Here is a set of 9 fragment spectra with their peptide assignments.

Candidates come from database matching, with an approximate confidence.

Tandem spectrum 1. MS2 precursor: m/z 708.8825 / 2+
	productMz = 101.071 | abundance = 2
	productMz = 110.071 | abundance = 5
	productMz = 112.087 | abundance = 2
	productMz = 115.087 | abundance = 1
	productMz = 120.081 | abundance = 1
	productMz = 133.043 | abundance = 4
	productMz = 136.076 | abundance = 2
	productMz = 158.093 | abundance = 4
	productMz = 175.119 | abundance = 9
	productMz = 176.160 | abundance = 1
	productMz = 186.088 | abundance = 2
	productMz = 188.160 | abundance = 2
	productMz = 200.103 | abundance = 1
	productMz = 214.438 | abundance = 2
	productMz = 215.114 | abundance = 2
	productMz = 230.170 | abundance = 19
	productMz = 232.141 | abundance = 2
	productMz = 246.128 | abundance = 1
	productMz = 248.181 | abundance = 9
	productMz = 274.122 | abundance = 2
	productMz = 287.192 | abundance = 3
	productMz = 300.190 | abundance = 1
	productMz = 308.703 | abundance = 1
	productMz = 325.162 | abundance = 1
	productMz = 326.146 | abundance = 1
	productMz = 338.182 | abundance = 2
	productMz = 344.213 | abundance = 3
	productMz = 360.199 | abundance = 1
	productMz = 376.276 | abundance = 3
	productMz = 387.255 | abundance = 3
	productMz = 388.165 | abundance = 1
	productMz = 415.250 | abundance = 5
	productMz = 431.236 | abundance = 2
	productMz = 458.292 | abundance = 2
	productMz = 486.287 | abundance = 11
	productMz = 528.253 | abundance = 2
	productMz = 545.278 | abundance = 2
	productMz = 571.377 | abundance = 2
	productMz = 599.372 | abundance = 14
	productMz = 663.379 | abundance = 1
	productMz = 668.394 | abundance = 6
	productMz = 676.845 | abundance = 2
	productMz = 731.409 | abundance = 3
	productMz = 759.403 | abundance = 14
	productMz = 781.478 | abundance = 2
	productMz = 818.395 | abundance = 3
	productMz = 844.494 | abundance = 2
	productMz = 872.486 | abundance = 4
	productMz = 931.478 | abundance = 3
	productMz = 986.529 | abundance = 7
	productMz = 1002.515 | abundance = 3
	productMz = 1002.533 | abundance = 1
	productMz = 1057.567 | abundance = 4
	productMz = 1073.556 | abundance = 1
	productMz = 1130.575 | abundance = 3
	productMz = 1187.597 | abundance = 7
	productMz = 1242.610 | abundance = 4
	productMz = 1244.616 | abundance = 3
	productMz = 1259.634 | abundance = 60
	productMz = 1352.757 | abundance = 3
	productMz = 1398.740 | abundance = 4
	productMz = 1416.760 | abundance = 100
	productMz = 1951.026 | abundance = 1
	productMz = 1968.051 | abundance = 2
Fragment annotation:
m/z 101.071: imm(Q)
m/z 112.087: imm(R-NH3)
m/z 133.043: imm(C(cam))
m/z 158.093: y1-NH3+
m/z 175.119: y1+
m/z 200.103: int(GAA)
m/z 215.114: y2-NH3+
m/z 230.170: tag ion
m/z 232.141: y2+
m/z 287.192: b1+
m/z 344.213: b2+
m/z 360.199: y3+
m/z 387.255: a3+
m/z 388.165: int(C(cam)LN)
m/z 415.250: b3+
m/z 431.236: y4+
m/z 458.292: a4+
m/z 486.287: b4+
m/z 528.253: y5-NH3+
m/z 545.278: y5+
m/z 571.377: a5+
m/z 599.372: b5+
m/z 731.409: a6+
m/z 759.403: b6+
m/z 818.395: y7+
m/z 844.494: a7+
m/z 872.486: b7+
m/z 931.478: y8+
m/z 986.529: b8+
m/z 1002.515: y9+
m/z 1057.567: b9+
m/z 1073.556: y10+
m/z 1130.575: y11+
m/z 1416.760: p+
Top hit: (tmt)-GGAALC(cam)LNAQGR (firm, 99%)

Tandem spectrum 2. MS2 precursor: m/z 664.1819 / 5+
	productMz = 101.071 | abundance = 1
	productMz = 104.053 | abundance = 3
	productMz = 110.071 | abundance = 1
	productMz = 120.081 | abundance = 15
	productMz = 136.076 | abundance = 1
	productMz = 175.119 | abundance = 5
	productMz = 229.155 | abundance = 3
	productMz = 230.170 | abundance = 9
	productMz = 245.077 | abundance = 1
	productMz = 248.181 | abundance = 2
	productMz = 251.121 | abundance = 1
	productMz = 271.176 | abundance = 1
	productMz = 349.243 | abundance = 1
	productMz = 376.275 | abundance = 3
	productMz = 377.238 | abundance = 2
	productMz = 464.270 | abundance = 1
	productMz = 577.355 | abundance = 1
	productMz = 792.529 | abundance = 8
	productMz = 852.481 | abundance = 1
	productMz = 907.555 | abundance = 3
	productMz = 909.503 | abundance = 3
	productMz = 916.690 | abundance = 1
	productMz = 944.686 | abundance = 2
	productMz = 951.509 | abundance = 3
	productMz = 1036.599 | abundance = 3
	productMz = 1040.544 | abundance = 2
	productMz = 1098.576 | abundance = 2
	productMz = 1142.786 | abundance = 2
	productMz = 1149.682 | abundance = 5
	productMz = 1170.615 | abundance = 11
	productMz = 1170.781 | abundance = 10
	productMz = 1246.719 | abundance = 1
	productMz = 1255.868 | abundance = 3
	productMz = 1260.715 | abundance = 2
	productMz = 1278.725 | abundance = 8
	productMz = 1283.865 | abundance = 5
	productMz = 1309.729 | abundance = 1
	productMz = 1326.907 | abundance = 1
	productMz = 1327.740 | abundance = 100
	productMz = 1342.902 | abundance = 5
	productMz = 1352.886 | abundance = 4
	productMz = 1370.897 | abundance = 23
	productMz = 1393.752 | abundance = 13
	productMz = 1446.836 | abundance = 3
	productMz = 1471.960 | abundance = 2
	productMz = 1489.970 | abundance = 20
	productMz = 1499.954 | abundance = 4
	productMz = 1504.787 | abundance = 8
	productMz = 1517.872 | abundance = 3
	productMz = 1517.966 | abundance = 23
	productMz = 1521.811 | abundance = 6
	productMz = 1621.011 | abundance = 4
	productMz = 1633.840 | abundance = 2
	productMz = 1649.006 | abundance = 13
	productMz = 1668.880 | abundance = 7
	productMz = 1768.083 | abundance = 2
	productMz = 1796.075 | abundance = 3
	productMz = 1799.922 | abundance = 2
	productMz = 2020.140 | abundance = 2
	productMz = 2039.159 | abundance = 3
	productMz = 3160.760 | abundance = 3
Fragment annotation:
m/z 101.071: imm(Q)
m/z 104.053: imm(M)
m/z 120.081: imm(F)
m/z 230.170: tag ion
m/z 245.077: int(DE)
m/z 376.275: y1+
m/z 792.529: y4+
m/z 907.555: y5+
m/z 916.690: a2+
m/z 944.686: b2+
m/z 1036.599: y6+
m/z 1142.786: a4+
m/z 1149.682: y7+
m/z 1170.781: b4+
m/z 1255.868: a5+
m/z 1260.715: y8-H2O+
m/z 1278.725: y8+
m/z 1283.865: b5+
m/z 1342.902: a6+
m/z 1352.886: b6-H2O+
m/z 1370.897: b6+
m/z 1393.752: y9+
m/z 1489.970: a7+
m/z 1499.954: b7-H2O+
m/z 1504.787: y10-NH3+
m/z 1517.966: b7+
m/z 1521.811: y10+
m/z 1621.011: a8+
m/z 1649.006: b8+
m/z 1668.880: y11+
m/z 1768.083: a9+
m/z 1796.075: b9+
m/z 1799.922: y12+
m/z 2039.159: b11+
Top hit: (tmt)-K(tmt)K(tmt)PEISFMFQDEIEDFLRK(tmt) (firm, 99%)

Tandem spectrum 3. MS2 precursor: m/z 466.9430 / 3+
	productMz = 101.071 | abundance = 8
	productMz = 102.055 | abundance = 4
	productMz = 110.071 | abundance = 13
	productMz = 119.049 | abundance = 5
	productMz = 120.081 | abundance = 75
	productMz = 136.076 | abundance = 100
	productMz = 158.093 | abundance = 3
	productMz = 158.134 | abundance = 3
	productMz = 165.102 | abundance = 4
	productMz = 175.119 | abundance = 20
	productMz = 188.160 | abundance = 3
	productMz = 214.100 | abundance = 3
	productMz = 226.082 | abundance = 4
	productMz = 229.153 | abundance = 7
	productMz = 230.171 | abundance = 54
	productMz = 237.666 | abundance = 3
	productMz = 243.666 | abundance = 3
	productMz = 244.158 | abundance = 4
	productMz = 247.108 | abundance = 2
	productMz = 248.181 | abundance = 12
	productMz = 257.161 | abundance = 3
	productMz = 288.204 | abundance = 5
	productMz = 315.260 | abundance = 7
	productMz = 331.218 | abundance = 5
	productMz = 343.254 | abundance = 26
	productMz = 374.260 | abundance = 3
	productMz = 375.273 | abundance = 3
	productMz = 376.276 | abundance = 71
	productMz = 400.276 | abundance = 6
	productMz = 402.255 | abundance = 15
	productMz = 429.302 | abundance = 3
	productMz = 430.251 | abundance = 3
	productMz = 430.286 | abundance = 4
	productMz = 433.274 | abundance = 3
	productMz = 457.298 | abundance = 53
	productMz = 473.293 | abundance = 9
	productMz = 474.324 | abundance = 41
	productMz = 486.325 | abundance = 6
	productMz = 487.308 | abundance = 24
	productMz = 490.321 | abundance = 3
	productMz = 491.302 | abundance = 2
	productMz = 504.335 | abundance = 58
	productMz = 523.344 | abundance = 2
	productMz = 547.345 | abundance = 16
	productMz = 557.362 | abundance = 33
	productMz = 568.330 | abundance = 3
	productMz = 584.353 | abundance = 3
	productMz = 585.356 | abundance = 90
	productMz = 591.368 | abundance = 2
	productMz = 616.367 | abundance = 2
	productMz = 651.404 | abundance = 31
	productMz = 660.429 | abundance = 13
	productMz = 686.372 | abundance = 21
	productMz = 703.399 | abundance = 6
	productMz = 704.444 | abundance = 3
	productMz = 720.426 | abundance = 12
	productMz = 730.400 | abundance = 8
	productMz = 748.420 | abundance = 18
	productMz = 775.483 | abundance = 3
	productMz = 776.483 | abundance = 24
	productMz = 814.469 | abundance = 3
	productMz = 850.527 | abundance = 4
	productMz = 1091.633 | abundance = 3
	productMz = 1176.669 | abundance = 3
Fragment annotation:
m/z 101.071: imm(Q)
m/z 120.081: imm(F)
m/z 136.076: imm(Y)
m/z 230.171: tag ion
m/z 244.158: y2-NH3++
m/z 315.260: a1+
m/z 343.254: b1+
m/z 376.276: y1+
m/z 429.302: a2+
m/z 457.298: b2+
m/z 486.325: y2-H2O+
m/z 487.308: y2-NH3+
m/z 504.335: y2+
m/z 557.362: a3+
m/z 568.330: b3-NH3+
m/z 585.356: b3+
m/z 651.404: y3+
m/z 720.426: a4+
m/z 748.420: b4+
m/z 814.469: y4+
Top hit: (tmt)-LNQYFQK(tmt) (firm, 99%)

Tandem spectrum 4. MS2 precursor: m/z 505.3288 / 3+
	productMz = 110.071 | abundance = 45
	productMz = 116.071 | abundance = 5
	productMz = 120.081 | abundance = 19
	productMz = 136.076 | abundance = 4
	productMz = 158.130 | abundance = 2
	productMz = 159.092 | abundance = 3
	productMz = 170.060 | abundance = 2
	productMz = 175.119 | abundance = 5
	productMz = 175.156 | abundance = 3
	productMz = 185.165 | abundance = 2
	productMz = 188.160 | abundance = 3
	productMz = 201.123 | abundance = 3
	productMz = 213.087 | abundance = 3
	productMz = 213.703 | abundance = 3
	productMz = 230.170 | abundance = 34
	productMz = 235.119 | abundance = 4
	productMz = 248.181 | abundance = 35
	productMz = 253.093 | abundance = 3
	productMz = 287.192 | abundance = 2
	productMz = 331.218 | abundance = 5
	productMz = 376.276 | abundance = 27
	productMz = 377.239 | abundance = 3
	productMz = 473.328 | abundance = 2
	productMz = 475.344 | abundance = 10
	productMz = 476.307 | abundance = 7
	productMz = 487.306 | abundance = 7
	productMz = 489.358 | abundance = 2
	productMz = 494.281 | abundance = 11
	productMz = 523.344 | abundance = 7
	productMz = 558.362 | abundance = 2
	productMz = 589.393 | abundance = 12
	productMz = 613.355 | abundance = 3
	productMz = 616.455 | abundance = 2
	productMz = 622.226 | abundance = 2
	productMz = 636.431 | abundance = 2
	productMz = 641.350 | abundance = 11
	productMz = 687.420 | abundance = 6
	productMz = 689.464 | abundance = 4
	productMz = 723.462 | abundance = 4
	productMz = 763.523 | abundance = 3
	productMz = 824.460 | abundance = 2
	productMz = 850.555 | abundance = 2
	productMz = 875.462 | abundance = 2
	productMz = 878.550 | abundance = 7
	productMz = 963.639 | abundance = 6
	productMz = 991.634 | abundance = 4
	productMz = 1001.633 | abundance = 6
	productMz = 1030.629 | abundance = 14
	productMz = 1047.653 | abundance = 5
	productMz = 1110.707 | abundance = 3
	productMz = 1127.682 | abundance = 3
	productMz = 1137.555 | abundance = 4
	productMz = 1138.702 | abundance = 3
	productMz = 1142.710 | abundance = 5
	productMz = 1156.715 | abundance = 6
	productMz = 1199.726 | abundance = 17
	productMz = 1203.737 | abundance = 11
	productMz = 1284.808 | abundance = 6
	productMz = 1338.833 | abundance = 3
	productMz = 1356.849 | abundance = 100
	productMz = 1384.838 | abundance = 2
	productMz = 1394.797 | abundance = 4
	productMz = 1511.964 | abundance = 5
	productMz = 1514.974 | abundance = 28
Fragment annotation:
m/z 120.081: imm(F)
m/z 230.170: tag ion
m/z 287.192: b1+
m/z 376.276: y1+
m/z 523.344: y2+
m/z 616.455: a2+
m/z 636.431: y3+
m/z 723.462: y4+
m/z 763.523: a3+
m/z 850.555: a4+
m/z 878.550: b4+
m/z 963.639: a5+
m/z 991.634: b5+
m/z 1110.707: a6+
m/z 1138.702: b6+
Top hit: (tmt)-GK(tmt)FSLFK(tmt) (firm, 99%)

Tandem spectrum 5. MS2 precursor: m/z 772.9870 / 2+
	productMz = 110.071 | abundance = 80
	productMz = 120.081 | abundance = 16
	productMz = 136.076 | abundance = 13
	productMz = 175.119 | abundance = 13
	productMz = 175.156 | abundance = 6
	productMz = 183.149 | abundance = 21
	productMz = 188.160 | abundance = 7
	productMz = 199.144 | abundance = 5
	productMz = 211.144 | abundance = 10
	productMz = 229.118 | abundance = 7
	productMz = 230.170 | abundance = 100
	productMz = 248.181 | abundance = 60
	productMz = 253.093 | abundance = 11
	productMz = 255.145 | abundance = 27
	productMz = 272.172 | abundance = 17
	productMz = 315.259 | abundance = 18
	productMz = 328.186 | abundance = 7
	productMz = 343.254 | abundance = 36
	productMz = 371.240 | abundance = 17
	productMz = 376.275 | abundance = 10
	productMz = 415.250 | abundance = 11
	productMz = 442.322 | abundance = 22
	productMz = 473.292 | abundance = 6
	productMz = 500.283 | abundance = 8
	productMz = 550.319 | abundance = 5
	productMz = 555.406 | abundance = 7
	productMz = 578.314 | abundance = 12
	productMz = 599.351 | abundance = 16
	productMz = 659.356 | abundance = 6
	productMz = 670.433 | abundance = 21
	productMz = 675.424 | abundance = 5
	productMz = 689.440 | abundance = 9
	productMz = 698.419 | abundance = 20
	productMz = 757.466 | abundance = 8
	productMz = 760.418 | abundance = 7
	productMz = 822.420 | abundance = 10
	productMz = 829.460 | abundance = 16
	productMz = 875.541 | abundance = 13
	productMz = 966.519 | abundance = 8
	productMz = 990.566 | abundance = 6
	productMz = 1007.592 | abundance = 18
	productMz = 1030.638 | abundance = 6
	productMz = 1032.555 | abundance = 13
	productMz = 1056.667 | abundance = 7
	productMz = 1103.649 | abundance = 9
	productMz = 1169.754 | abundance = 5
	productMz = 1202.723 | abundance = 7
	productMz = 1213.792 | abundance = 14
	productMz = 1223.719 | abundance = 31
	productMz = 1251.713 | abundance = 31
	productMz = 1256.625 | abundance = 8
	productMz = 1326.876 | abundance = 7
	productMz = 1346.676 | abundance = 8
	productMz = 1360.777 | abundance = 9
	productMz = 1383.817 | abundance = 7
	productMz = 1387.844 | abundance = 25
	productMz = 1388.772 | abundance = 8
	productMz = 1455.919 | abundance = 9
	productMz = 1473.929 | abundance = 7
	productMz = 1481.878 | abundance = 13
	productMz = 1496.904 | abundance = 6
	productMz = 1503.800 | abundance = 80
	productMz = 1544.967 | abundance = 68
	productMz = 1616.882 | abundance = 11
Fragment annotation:
m/z 230.170: tag ion
m/z 315.259: a1+
m/z 343.254: b1+
m/z 442.322: b2+
m/z 555.406: b3+
m/z 670.433: b4+
m/z 689.440: y4+
m/z 757.466: b5+
m/z 875.541: y6+
m/z 990.566: y7+
m/z 1103.649: y8+
m/z 1202.723: y9+
m/z 1213.792: b7+
m/z 1326.876: b8+
m/z 1455.919: b9+
m/z 1544.967: p+
Top hit: (tmt)-LVLDSVK(tmt)LEA (firm, 99%)

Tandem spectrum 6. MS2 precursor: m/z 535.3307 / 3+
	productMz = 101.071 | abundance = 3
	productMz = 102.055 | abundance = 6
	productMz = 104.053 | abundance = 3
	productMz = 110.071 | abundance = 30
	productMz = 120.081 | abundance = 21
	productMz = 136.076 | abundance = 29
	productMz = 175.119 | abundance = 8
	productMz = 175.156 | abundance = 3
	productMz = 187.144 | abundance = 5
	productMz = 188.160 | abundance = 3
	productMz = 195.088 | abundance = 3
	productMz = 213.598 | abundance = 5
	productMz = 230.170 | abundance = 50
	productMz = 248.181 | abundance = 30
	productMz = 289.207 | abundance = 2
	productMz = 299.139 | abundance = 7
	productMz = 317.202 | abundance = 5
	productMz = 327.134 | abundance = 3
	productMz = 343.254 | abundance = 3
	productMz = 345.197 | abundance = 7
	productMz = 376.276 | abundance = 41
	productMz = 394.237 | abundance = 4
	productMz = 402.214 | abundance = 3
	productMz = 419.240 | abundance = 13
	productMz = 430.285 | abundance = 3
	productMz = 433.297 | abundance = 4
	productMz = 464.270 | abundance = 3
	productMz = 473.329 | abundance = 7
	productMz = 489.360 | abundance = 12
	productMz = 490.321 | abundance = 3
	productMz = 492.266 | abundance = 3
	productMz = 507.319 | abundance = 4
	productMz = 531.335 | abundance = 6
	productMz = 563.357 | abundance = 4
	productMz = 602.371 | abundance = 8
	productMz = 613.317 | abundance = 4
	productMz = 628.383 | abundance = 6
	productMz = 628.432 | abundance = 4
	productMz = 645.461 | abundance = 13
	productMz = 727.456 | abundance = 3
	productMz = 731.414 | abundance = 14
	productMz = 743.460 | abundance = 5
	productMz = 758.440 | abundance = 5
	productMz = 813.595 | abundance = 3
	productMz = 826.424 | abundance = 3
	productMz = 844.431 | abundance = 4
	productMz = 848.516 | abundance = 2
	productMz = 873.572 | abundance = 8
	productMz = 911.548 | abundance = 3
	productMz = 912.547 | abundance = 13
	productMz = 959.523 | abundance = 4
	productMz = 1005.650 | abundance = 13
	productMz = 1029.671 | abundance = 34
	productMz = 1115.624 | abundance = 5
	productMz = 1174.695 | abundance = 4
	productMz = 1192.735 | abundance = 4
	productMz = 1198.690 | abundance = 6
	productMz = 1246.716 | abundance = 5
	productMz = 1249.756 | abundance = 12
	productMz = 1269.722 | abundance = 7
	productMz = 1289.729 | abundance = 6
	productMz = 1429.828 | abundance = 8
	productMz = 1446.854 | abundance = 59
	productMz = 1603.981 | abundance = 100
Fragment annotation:
m/z 102.055: imm(E)
m/z 230.170: tag ion
m/z 289.207: a1+
m/z 317.202: b1+
m/z 376.276: y1+
m/z 430.285: b2+
m/z 489.360: y2+
m/z 531.335: b3+
m/z 602.371: b4+
m/z 628.432: y3-NH3+
m/z 645.461: y3+
m/z 731.414: b5+
m/z 743.460: y4-NH3+
m/z 873.572: y5+
m/z 959.523: b7+
m/z 1115.624: b8+
m/z 1174.695: y8+
m/z 1603.981: p+
Top hit: (tmt)-SLTAEIDRLK(tmt) (firm, 99%)

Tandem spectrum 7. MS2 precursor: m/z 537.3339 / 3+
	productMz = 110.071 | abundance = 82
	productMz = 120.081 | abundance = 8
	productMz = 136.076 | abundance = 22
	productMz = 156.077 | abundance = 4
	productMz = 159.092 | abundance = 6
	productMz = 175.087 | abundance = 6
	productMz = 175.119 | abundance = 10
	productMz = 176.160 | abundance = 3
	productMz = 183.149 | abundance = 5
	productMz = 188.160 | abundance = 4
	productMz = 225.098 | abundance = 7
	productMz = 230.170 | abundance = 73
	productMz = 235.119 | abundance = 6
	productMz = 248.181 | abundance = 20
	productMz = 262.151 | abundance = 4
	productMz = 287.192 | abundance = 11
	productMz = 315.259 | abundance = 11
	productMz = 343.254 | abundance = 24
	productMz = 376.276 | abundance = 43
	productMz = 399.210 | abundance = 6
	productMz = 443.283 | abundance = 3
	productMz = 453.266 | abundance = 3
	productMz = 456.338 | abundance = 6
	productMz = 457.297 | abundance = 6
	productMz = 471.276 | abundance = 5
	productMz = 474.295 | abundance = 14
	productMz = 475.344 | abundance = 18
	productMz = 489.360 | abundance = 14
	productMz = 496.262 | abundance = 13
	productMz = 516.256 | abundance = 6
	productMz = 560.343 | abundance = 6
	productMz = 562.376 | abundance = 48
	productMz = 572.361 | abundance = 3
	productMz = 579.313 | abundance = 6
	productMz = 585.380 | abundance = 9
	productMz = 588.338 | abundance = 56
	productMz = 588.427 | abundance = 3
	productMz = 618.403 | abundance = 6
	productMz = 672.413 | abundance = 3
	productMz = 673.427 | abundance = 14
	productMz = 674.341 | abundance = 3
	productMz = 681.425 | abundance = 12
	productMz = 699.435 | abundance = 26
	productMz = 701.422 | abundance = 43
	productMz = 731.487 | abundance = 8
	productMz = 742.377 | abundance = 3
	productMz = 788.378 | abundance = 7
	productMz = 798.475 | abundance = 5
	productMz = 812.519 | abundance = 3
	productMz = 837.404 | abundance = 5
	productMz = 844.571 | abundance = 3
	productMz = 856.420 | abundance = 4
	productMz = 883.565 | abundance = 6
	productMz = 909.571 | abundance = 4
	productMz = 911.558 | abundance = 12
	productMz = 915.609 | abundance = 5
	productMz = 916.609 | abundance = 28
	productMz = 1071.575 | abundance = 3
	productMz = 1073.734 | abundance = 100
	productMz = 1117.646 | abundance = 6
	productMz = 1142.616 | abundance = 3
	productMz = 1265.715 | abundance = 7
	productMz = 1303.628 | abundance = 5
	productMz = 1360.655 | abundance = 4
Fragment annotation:
m/z 110.071: imm(H)
m/z 225.098: int(HS)
m/z 230.170: tag ion
m/z 315.259: a1+
m/z 343.254: b1+
m/z 376.276: y1+
m/z 474.295: b2+
m/z 475.344: y2+
m/z 560.343: a3+
m/z 562.376: y3+
m/z 588.338: b3+
m/z 673.427: a4+
m/z 681.425: y4-H2O+
m/z 699.435: y4+
m/z 701.422: b4+
m/z 798.475: b5+
m/z 812.519: y5+
m/z 883.565: a6+
m/z 909.571: y6+
m/z 911.558: b6+
m/z 1117.646: b8-H2O+
Top hit: (tmt)-LMNLPLHSVK(tmt) (firm, 99%)

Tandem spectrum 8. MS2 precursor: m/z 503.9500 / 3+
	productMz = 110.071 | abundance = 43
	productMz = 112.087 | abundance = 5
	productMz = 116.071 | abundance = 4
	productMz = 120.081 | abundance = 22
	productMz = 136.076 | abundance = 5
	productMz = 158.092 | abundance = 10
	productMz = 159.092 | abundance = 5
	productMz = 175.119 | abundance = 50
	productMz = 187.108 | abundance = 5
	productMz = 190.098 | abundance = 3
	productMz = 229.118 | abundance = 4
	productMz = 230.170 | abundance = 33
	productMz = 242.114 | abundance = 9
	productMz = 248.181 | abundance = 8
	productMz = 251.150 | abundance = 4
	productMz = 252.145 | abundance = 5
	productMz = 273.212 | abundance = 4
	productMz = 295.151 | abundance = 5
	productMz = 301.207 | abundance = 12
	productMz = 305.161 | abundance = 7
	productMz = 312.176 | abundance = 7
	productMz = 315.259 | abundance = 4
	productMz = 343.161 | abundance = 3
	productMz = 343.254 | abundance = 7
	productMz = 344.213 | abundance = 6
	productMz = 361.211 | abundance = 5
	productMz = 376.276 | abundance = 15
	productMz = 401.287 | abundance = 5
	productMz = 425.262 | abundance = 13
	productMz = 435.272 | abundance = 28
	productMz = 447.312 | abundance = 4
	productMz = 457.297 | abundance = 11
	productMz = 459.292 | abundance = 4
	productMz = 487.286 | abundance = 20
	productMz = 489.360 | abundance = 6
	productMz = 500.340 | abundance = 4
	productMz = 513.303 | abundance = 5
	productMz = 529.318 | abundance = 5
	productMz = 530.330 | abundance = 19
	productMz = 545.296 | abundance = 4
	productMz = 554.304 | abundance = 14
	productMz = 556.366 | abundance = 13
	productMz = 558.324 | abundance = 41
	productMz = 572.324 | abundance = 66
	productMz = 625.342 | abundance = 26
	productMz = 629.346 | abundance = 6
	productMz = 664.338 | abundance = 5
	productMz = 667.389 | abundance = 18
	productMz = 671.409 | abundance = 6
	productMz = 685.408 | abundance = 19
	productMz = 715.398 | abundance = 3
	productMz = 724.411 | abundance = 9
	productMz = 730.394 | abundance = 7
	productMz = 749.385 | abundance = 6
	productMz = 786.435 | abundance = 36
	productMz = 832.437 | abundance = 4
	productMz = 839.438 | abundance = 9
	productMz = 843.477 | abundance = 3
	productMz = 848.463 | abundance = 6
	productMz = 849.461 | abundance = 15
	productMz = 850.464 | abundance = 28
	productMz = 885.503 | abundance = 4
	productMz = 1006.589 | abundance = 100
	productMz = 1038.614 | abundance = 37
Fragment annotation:
m/z 110.071: imm(H)
m/z 112.087: imm(R-NH3)
m/z 158.092: y1-NH3+
m/z 159.092: imm(W)
m/z 175.119: y1+
m/z 230.170: tag ion
m/z 273.212: a1+
m/z 295.151: y2-NH3+
m/z 301.207: b1+
m/z 312.176: y2+
m/z 425.262: y3+
m/z 459.292: a2+
m/z 487.286: b2+
m/z 530.330: a3+
m/z 554.304: y4+
m/z 558.324: b3+
m/z 625.342: y5+
m/z 671.409: b4+
m/z 724.411: y6+
m/z 786.435: b5+
m/z 839.438: y7+
m/z 885.503: b6+
Top hit: (tmt)-AWALDVAELHR (firm, 99%)

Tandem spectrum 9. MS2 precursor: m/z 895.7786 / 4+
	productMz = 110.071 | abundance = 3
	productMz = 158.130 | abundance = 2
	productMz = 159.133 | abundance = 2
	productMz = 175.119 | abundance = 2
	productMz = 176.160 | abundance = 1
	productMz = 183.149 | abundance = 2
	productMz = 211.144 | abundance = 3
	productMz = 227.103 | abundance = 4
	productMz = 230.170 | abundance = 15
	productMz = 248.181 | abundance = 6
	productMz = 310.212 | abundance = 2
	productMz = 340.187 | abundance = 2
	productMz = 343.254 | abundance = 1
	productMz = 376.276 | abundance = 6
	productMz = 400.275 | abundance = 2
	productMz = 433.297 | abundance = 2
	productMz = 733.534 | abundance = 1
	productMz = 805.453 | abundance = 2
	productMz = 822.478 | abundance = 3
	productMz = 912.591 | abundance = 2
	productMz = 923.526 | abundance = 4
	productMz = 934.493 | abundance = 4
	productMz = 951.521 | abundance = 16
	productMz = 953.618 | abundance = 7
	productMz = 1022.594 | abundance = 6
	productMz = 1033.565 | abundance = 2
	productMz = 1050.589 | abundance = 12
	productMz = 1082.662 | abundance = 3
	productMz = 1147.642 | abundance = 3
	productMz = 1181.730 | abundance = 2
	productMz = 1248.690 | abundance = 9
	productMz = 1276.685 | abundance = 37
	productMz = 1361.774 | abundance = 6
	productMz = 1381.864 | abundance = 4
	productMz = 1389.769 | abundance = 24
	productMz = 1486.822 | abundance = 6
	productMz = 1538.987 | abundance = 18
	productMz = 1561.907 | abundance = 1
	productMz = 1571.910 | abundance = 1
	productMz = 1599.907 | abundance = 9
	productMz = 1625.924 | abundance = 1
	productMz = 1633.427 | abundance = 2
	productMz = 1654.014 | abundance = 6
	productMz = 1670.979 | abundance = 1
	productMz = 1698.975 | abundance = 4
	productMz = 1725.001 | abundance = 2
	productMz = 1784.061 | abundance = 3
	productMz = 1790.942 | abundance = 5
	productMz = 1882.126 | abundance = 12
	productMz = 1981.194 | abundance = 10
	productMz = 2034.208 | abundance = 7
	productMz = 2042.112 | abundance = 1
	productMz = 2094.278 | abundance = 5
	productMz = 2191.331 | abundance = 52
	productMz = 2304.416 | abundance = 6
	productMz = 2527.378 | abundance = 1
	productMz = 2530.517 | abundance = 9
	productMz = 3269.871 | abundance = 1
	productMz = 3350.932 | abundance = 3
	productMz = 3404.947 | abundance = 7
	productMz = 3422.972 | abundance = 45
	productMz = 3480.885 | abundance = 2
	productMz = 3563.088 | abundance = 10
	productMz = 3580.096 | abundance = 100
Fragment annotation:
m/z 110.071: imm(H)
m/z 183.149: int(LP-CO)
m/z 211.144: int(LP)
m/z 227.103: int(PE)
m/z 230.170: tag ion
m/z 310.212: int(PLV)
m/z 340.187: int(PEL)
m/z 376.276: y1+
m/z 733.534: y2+
m/z 805.453: b5-NH3+
m/z 822.478: b5+
m/z 923.526: a6+
m/z 934.493: b6-NH3+
m/z 951.521: b6+
m/z 953.618: y4+
m/z 1022.594: a7+
m/z 1033.565: b7-NH3+
m/z 1050.589: b7+
m/z 1082.662: y5+
m/z 1147.642: b8+
m/z 1181.730: y6+
m/z 1248.690: a9+
m/z 1276.685: b9+
m/z 1361.774: a10+
m/z 1389.769: b10+
m/z 1486.822: b11+
m/z 1538.987: y7+
m/z 1571.910: a12+
m/z 1599.907: b12+
m/z 1654.014: y8+
m/z 1670.979: a13+
m/z 1698.975: b13+
m/z 1882.126: y10+
m/z 1981.194: y11+
m/z 2042.112: b16+
m/z 2094.278: y12+
m/z 2191.331: y13+
m/z 2304.416: y14+
m/z 2530.517: y16+
m/z 3580.096: p+
Top hit: (tmt)-GHRIEEVPELPLVVEDK(tmt)VEGYK(tmt)K(tmt) (firm, 99%)

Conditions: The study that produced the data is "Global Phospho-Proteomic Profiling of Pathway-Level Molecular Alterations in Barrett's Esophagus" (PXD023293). Sample organism: Homo sapiens. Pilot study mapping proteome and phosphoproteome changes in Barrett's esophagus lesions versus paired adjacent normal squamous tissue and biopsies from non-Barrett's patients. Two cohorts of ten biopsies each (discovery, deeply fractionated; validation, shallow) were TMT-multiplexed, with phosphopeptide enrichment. The protease used was trypsin. Instrument used: Q Exactive HF-X. Fragments with a clear isotope pattern were recalculated as singly charged ions.